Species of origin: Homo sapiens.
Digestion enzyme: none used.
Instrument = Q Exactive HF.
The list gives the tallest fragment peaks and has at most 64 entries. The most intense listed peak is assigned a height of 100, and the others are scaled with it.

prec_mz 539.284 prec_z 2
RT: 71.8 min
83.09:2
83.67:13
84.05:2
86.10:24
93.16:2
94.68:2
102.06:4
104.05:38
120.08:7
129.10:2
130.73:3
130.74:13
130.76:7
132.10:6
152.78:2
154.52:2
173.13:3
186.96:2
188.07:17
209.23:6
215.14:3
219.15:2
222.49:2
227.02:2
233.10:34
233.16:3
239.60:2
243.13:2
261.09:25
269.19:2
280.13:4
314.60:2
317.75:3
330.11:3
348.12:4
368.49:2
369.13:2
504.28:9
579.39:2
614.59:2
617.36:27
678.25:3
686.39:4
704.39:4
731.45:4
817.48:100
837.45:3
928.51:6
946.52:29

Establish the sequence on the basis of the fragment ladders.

Charge 2+ and m/z 539.284 put the neutral mass of the precursor at 1076.553 Da.

Here is the y series, read from the C-terminus and starting from water plus a proton (19.018):
y1 132.10: +113.08 = L/I
y 504.28: +372.18 = residues not identified by this step
y 617.36: +113.08 = L/I
y 817.48: +200.12 = tentatively L/I + S, or T + V, order unknown
y 946.52: +129.04 = E
What is left from the last y ion to MH+: 131.04 = M

Here is the b series, read from the N-terminus and starting from a proton (1.007):
b2 261.09: +260.08 = tentatively E + M, order unknown
b3 348.12: +87.03 = S

Between the cleavages of b 348.12 and y 617.36, by the precursor mass: 113.09 = L/I

Sequence with mass gaps: MESLL[372.18]L. I and L are not distinguished.

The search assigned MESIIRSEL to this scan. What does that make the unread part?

Gap 372.18 -> RSE (372.176)
Its calculated mass is 1076.554 Da, and the precursor gives 1076.553.

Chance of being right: 99%
Peaks accounted for: 132.10 is y1 +L, 504.28 is y4 +RSE, 617.36 is y5 +I, 817.48 is y7 +SI, 946.52 is y8 +E, 261.09 is b2 +ME, 348.12 is b3 +S, 243.13 is y2-H2O, 928.51 is y8-H2O, 330.11 is b3-H2O, 233.10 is a2, 84.05 is immonium E-H2O, 86.10 is immonium L/I, 102.06 is immonium E, 104.05 is immonium M